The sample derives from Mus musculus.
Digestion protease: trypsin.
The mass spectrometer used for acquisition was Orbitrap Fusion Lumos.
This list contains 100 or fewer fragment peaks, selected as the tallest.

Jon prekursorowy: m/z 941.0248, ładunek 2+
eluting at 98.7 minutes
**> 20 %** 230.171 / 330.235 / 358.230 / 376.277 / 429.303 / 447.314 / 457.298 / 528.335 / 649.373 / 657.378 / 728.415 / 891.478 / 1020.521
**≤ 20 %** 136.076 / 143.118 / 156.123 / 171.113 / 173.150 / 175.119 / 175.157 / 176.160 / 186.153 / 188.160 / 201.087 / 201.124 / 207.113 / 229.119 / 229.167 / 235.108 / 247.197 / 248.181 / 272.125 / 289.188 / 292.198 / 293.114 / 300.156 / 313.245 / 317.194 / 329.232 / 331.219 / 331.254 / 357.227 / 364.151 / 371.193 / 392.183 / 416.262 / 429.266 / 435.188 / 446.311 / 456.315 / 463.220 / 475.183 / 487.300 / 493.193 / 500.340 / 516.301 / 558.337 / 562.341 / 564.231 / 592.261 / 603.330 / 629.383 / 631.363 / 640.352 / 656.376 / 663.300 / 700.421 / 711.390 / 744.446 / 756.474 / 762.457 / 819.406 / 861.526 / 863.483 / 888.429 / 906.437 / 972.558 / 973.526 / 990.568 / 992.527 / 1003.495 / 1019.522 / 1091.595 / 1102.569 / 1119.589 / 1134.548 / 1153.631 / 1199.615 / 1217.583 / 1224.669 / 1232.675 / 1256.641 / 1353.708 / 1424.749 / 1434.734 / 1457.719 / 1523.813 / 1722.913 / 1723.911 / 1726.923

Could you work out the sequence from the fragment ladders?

The precursor, m/z 941.0248 with charge state 2+, has neutral mass 1880.035 Da.

We read the y series from the C-terminus, starting from water plus a proton (19.018):
y1 376.277: +357.259 = K(+229.16)
y2 447.314: +71.037 = A
y3 562.341: +115.027 = D
y4 649.373: +87.032 = S
y5 762.457: +113.084 = L/I
y6 861.526: +99.069 = V
y7 990.568: +129.042 = E
y8 1153.631: +163.063 = Y
y9 1224.669: +71.038 = A
y10 1353.708: +129.039 = E
y11 1424.749: +71.041 = A
y12 1523.813: +99.064 = V
From the final y ion to the whole peptide (MH+): 357.23 = Q with the terminal +229.16

Here is the b series, read from the N-terminus and starting from a proton (1.007):
b1 358.230: +357.223 = Q with the terminal +229.16
b2 457.298: +99.068 = V
b3 528.335: +71.037 = A
b4 657.378: +129.043 = E
b5 728.415: +71.037 = A
b6 891.478: +163.063 = Y
b7 1020.521: +129.043 = E
b8 1119.589: +99.068 = V
b9 1232.675: +113.086 = L/I
b11 1434.734: +202.059 = possibly A + M, or D + S (order not shown)
Last b ion to whole peptide (MH+, less water): 428.30 = possibly A + K(+229.16) (order not shown)

Matched peptide: [+229.1629]-QVAEAYEVLSDAK[+229.1629]. Calculated mass: 1880.030 Da. Telling L from I takes more than these masses.

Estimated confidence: 99%
Marked peaks:
136.076 → Imm-Y
143.118 → int. VA-CO
171.113 → int. VA
201.087 → int. AE
201.124 → int. LS
207.113 → int. AY-CO
229.119 → int. EV
230.171 → whole tag
235.108 → int. AY
272.125 → int. AEA
293.114 → int. YE
300.156 → int. VAE
330.235 → a1
358.230 → b1
364.151 → int. EAY
371.193 → int. VAEA
376.277 → y1
392.183 → int. YEV
429.303 → a2
435.188 → int. AEAY
447.314 → y2
457.298 → b2
463.220 → int. AYEV
493.193 → int. EAYE
500.340 → a3
528.335 → b3
562.341 → y3
629.383 → a4
631.363 → y4-H2O
640.352 → b4-NH3
649.373 → y4
657.378 → b4
700.421 → a5
711.390 → b5-NH3
728.415 → b5
744.446 → y5-H2O
762.457 → y5
861.526 → y6
863.483 → a6
891.478 → b6
972.558 → y7-H2O
990.568 → y7
992.527 → a7
1003.495 → b7-NH3
1020.521 → b7
1091.595 → a8
1102.569 → b8-NH3
1119.589 → b8
1153.631 → y8
1224.669 → y9
1232.675 → b9
1353.708 → y10
1424.749 → y11
1434.734 → b11
1523.813 → y12